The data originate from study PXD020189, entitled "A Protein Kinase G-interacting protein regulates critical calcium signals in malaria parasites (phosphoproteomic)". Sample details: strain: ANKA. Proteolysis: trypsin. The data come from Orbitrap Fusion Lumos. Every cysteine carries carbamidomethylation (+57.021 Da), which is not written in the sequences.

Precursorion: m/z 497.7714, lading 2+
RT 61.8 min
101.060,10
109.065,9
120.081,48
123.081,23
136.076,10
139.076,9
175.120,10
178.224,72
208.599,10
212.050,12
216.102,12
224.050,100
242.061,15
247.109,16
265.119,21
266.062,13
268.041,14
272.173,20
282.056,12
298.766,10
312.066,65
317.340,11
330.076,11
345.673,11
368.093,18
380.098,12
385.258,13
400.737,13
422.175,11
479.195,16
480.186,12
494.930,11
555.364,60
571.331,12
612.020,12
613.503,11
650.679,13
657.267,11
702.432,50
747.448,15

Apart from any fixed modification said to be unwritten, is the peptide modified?
No.

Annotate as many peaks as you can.
175.120 is y(1) | 272.173 is y(2) | 385.258 is y(3) | 555.364 is y(5) | 702.432 is y(6) | 422.175 is b(3)-H2O | 479.195 is b(4)-H2O | 265.119 is a(2) | 120.081 is imm. F | 136.076 is imm. Y

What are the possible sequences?
EYFGLIPR
How sure: very strong, 99%

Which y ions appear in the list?
y1, y2, y3, y5 and y6.